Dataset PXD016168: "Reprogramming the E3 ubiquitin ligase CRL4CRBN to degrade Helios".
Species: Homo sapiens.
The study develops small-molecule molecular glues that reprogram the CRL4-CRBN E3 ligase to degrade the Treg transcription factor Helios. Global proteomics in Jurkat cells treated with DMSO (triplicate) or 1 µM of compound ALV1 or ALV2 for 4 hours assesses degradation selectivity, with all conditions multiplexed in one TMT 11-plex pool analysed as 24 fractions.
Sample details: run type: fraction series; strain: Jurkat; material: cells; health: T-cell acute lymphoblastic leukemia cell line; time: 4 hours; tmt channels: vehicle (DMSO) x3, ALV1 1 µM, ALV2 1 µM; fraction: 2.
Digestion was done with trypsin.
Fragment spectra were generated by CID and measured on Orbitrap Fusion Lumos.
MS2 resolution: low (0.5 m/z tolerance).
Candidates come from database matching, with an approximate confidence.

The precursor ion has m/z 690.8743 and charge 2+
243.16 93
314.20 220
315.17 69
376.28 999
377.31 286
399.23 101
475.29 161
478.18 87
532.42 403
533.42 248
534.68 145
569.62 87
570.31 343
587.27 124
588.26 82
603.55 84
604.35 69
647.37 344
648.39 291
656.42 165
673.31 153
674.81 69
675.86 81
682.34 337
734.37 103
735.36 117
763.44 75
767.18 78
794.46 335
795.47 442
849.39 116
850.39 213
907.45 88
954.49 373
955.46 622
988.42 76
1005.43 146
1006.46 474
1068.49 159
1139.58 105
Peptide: LEALC(+57.02)FDGVK(+229.16)
Confidence in the match: secure
Precursor error: +1.4 ppm
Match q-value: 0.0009
Source protein: Eukaryotic translation initiation factor 1A, Y-chromosomal (EIF1AY, O14602)
Residues: 47-56
Species: Homo sapiens
Observed mass: 1379.734 Da
Residues the ladder does not order: L1-E2
Peak identities: y1 (376.28); y2 (475.29); y3 (532.42); y4 (647.37); y5 (794.46); y6 (954.49); b2 (243.16); b3 (314.20); b5 (587.27); b6 (734.37); b7 (849.39); b9 (1005.43); b9-NH3 (988.42); a4 (399.23); precursor-H2O^2 (682.34); y1 M+1 (377.31)